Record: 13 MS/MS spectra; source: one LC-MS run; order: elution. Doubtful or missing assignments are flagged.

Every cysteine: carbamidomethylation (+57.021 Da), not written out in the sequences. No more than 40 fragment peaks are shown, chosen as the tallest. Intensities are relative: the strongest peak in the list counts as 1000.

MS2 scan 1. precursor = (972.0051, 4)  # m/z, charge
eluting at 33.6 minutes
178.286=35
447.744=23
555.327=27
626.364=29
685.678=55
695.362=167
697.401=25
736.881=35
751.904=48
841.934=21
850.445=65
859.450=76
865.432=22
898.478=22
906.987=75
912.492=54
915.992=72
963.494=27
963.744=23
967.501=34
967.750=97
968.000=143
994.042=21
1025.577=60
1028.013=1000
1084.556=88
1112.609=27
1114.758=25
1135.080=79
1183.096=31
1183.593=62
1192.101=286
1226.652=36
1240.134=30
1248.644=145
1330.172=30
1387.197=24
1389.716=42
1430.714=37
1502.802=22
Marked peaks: b11-H2O++ at 447.744, b6 at 555.327, b7 at 626.364, y17+++ at 685.678, b15++ at 695.362, b8 at 697.401, y12++ at 736.881, b16++ at 751.904, b18-H2O++ at 850.445, b18++ at 859.450, y14++ at 865.432, b19-H2O++ at 906.987, b11 at 912.492, b19++ at 915.992, precursor-H2O++++ at 967.501, precursor-NH3++++ at 967.750, precursor-NH3++++ isotope at 968.000, b12 at 1025.577, y17++ at 1028.013, y18++ at 1084.556, b13 at 1112.609, y19++ at 1135.080, y20-H2O++ at 1183.096, y20-NH3++ at 1183.593, y20++ at 1192.101, b14 at 1226.652, y21-NH3++ at 1240.134, y21++ at 1248.644, y22++ at 1330.172, y23++ at 1387.197, b15 at 1389.716, y24++ at 1430.714, b16 at 1502.802
Putative IDs:
1. KGGVNVAAGTGISNYINTIPVEEQPEYPGNLELERR: high
Theoretical neutral mass: 3883.9704 Da; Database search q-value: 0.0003; From protein: Pyruvate dehydrogenase E1 component (aceE, P0AFG9); Residues: 46-81; Residues the ladder does not order: K1-V6, G9-G11, P20-E22, E23-Q24, P25-R36

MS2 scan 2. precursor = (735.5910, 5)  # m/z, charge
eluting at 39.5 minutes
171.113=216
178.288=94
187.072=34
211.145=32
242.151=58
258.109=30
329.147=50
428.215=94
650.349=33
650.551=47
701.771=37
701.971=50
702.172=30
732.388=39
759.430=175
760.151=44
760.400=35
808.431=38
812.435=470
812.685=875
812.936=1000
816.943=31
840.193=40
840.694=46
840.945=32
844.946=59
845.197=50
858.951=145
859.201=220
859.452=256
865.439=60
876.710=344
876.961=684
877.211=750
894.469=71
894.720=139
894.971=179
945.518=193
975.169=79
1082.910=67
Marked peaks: b2 at 171.113, b3 at 242.151, b5 at 428.215, y13++ at 759.430, y14-NH3++ at 808.431, y14++ at 816.943, y8 at 945.518, y25+++ at 975.169, y28+++ at 1082.910
Putative IDs:
1. VAAGEPLLAQQHIEGHYQVDPSLFKPNADFLLR: low

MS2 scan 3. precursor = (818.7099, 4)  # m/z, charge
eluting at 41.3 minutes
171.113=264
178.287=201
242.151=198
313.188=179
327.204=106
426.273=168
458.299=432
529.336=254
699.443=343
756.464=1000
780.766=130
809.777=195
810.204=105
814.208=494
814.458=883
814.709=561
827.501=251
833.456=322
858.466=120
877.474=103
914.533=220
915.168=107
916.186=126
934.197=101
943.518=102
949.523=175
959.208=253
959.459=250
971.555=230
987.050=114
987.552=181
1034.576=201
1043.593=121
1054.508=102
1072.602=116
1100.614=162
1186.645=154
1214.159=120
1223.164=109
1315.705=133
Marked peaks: b2 at 171.113, b3 at 242.151, b4 at 313.188, internal AAAL at 327.204, b5 at 426.273, y4 at 458.299, y5 at 529.336, y7 at 699.443, y8 at 756.464, precursor-H2O++++ at 814.208, precursor-NH3++++ at 814.458, precursor-NH3++++ isotope at 814.709, y9 at 827.501, b26+++ at 858.466, b27+++ at 877.474, y10 at 914.533, b28+++ at 915.168, y28+++ at 949.523, y11 at 971.555, b19++ at 987.050, b19++ isotope at 987.552, y31+++ at 1034.576, b20++ at 1043.593, y12 at 1072.602, b21++ at 1100.614, y13 at 1186.645, b24-H2O++ at 1214.159, b24++ at 1223.164, b27++ at 1315.705
Putative IDs:
1. VAAALGATLLLEHCKPDVIINTGSAGGLAPTLK: high
Theoretical neutral mass: 3270.8010 Da; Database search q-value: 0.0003; From protein: 5'-methylthioadenosine/S-adenosylhomocysteine nucleosidase (mtnN, P0AF14); Residues: 53-85; Residues the ladder does not order: V1-A2, G6-I19, P30-K33

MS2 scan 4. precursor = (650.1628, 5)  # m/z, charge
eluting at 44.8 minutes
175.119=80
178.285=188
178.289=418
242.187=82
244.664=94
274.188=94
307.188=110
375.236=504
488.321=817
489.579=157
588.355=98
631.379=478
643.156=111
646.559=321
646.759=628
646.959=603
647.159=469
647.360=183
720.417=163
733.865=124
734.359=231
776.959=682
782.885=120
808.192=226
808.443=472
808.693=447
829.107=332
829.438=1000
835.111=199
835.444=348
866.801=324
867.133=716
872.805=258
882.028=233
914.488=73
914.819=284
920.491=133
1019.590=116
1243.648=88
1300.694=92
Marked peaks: -
Putative IDs: none found

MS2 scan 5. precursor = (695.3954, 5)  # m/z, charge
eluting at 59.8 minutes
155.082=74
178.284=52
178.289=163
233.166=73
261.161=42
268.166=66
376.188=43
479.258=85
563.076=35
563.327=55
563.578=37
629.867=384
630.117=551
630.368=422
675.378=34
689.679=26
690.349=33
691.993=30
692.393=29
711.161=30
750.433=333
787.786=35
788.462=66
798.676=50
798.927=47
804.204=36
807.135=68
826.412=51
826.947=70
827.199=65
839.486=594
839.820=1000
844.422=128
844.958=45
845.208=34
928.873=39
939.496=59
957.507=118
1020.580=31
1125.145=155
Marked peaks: a2 at 233.166, b2 at 261.161, internal PGL at 268.166, b3 at 376.188, y6 at 675.378, b7 at 690.349, precursor-NH3^5 at 691.993, y20+++ at 750.433, y7 at 788.462, y22+++ at 807.135, b9-H2O at 826.412, y23+++ at 839.486, y23+++ isotope at 839.820, b9 at 844.422, b10-H2O at 939.496, b10 at 957.507, y20++ at 1125.145
Putative IDs:
1. FIDVGTGPGLPGIPLSIVRPEAHFTLLDSLGKR: high
Theoretical neutral mass: 3471.9242 Da; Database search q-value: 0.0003; From protein: Ribosomal RNA small subunit methyltransferase G (rsmG, P0A6U7); Residues: 69-101; Residues the ladder does not order: F1-I2, V4-G7, P8-G9, G12-I13, P14-L26, D28-R33

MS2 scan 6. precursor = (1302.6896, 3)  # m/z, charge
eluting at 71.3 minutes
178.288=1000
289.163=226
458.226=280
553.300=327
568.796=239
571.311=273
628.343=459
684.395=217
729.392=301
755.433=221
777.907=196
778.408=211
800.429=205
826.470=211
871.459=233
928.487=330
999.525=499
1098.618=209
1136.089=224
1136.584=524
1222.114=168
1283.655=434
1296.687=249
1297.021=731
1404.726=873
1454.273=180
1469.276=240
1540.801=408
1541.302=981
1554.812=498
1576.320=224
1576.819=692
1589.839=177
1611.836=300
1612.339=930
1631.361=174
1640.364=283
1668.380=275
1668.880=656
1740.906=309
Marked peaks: y2 at 289.163, b5 at 458.226, b6-H2O at 553.300, y10++ at 568.796, b6 at 571.311, y5 at 628.343, b7 at 684.395, y6 at 729.392, b8 at 755.433, y14++ at 777.907, y14++ isotope at 778.408, y7 at 800.429, b9 at 826.470, y8 at 928.487, y9 at 999.525, b12 at 1098.618, y10 at 1136.584, y11 at 1283.655, precursor-H2O+++ at 1296.687, precursor-NH3+++ at 1297.021, y27++ at 1404.726, b30++ at 1454.273, y30++ at 1540.801, y30++ isotope at 1541.302, y14 at 1554.812, y31++ at 1576.320, y31++ isotope at 1576.819, y32++ at 1611.836, y32++ isotope at 1612.339, b34-NH3++ at 1631.361, y33++ at 1668.380, y33++ isotope at 1668.880, y16 at 1740.906
Putative IDs:
1. AGIDTIIAAGSKPGVIGDVMEGISVGTLFHAQATPLENR: high
Theoretical neutral mass: 3905.0357 Da; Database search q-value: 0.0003; From protein: Glutamate 5-kinase (proB, P0A7B7); Residues: 227-265; Residues the ladder does not order: A1-T5, G10-K12, P13-I23, S24-V25, G26-L28, P35-E37, N38-R39

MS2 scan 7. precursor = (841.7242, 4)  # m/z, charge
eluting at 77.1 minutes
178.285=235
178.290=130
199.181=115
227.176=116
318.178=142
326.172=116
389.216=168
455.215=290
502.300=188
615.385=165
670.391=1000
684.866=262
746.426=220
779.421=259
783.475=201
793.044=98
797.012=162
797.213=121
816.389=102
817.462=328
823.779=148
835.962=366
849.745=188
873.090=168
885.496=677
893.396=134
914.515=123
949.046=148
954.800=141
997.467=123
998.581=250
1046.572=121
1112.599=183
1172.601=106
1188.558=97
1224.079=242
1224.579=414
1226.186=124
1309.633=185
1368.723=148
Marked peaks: a2 at 199.181, b2 at 227.176, internal PVE at 326.172, internal PVEE at 455.215, y6 at 670.391, y12++ at 684.866, y7 at 783.475, y8 at 914.515, b18++ at 949.046, b19++ at 998.581, y29+++ at 1046.572, y10 at 1172.601, y12 at 1368.723
Putative IDs:
1. ILPPLVSSIVEDHQVGVIVPVEEMLPVQAQK: low

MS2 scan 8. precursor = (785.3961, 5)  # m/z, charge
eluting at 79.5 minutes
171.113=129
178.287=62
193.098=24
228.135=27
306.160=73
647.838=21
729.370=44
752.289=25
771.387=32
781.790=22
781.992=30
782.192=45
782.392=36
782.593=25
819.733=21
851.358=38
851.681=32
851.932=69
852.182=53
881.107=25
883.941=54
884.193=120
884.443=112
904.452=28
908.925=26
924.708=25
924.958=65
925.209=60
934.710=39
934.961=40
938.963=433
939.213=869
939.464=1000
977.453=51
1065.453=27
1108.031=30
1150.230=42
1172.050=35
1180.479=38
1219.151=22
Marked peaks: b2 at 171.113, b3 at 228.135, y2 at 306.160, y6 at 752.289, precursor-H2O^5 at 781.790, precursor-NH3^5 at 781.992, precursor-NH3^5 isotope at 782.192, precursor-NH3^5 2nd isotope at 782.392, precursor-NH3^5 3rd isotope at 782.593, y7 at 851.358, y24+++ at 904.452, y16++ at 908.925, y17++ at 977.453, y9 at 1065.453, y20++ at 1172.050, y10 at 1180.479
Putative IDs:
1. AVGYEGNAHVTIAALIEFIHTATLLHDDVVDESDMR: high
Theoretical neutral mass: 3921.9207 Da; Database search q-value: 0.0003; From protein: Octaprenyl diphosphate synthase (ispB, P0AD57); Residues: 58-93; Residues the ladder does not order: A1-V2, Y4-I12, A13-I16, E17-I19, T21-H26, D28-V29, D31-D34, M35-R36

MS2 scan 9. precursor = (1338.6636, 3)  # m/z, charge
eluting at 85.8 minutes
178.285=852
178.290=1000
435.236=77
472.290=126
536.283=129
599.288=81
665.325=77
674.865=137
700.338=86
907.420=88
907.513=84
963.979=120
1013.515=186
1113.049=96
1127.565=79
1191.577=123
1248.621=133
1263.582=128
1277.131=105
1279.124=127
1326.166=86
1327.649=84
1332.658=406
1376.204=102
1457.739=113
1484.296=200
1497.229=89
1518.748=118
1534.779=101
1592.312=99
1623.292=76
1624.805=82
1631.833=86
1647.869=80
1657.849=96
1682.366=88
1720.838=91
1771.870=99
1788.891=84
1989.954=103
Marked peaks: y8 at 907.420, y20++ at 1113.049, b21++ at 1191.577, y11 at 1263.582, b24++ at 1326.166, precursor-NH3+++ at 1332.658, y25-NH3++ at 1376.204, b13 at 1457.739, b27++ at 1497.229, y14 at 1518.748, b30++ at 1624.805, y15 at 1631.833, b15 at 1657.849, b16-NH3 at 1771.870, b16 at 1788.891
Putative IDs:
1. ELEAAMRDDTILVSIMHVNNEIGVVQDIAAIGEMCR picked at isotope +1: high
Theoretical neutral mass: 4011.9526 Da; Residues the ladder does not order: E1-V13, S14-I15, H17-E21, G23-V24, Q26-D27, I31-R36

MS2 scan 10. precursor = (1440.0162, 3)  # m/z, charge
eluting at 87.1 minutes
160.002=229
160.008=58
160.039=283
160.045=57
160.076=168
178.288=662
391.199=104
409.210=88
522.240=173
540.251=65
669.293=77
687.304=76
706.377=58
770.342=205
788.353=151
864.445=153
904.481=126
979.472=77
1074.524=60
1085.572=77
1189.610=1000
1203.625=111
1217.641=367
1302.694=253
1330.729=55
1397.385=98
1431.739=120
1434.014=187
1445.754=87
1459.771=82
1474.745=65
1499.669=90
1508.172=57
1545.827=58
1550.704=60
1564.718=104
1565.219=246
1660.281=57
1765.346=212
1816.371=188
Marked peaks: -
Putative IDs: not identified

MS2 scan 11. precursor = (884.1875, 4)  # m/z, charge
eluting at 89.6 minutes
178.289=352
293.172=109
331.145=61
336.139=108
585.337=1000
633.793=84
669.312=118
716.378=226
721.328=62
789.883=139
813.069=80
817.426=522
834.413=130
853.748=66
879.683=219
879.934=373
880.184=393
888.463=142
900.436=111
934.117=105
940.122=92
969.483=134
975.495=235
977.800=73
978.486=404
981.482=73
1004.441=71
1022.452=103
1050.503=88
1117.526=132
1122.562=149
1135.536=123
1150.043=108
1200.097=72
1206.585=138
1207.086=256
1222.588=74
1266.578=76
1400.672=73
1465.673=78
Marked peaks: y5++ at 293.172, internal MAQ at 331.145, b3 at 336.139, y5 at 585.337, y6 at 716.378, y7 at 817.426, precursor-H2O++++ at 879.683, precursor-NH3++++ at 879.934, precursor-NH3++++ isotope at 880.184, y8 at 888.463, y18-H2O++ at 969.483, y9 at 975.495, y18++ at 978.486, b9-H2O at 1004.441, b9 at 1022.452, b10-H2O at 1117.526, y10 at 1122.562, b10 at 1135.536, b21++ at 1150.043, y22++ at 1200.097, b22++ at 1206.585, b22++ isotope at 1207.086, b11 at 1266.578, b26-H2O++ at 1400.672, b13 at 1465.673
Putative IDs:
1. MGFIEDVETIMAQIPEGHQTALFSATMPEAIR: high
Theoretical neutral mass: 3532.7040 Da; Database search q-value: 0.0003; From protein: ATP-dependent RNA helicase DeaD (deaD, Q8XA87); Residues: 164-195; Residues the ladder does not order: M1-F3, I4-T9, A12-Q13, P15-A21, P28-R32

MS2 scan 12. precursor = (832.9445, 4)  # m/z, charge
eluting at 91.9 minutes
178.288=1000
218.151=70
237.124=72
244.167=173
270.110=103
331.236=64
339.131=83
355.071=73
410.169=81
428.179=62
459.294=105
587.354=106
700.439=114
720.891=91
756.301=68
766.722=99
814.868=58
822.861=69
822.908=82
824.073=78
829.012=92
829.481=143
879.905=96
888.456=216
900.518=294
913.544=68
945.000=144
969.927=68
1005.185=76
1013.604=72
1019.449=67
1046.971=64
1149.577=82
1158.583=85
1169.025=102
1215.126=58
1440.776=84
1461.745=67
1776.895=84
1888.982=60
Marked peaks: y2 at 218.151, internal PGD at 270.110, y3 at 331.236, internal PGDSA at 428.179, y5 at 459.294, y6 at 587.354, y7 at 700.439, y15++ at 720.891, b14-H2O++ at 822.908, y8 at 829.481, b15++ at 888.456, y9 at 900.518, b16++ at 945.000, y10 at 1013.604, b21-H2O++ at 1149.577, b21++ at 1158.583, b22++ at 1215.126, y15 at 1440.776, b16 at 1888.982
Putative IDs:
1. INTVMQMAFFHLTQILPGDSALAELQGAIAK: high
Theoretical neutral mass: 3327.7359 Da; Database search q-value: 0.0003; From protein: Probable pyruvate-flavodoxin oxidoreductase (ydbK, P52647); Residues: 558-588; Residues the ladder does not order: I1-I15, P17-A21, G27-A28, A30-K31

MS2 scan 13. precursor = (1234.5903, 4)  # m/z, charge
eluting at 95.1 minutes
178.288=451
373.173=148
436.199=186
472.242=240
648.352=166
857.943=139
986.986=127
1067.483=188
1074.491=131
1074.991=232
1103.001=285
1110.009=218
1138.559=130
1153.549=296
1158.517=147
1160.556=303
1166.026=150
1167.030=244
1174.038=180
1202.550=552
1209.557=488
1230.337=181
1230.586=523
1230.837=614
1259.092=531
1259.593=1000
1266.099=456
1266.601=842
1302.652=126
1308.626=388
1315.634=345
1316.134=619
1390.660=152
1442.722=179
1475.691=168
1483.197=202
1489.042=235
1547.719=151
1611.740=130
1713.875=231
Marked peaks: -
Putative IDs: no peptide assigned

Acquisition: The sample analysed here came from Escherichia coli. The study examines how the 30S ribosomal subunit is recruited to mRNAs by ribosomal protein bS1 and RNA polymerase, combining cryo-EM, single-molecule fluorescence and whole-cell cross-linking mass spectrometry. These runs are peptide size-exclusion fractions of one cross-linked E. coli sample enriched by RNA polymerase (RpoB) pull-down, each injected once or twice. The sample: fraction: peptide SEC fraction 5. Proteins were proteolysed with trypsin. Spectra were recorded on Orbitrap Fusion Lumos using HCD fragmentation.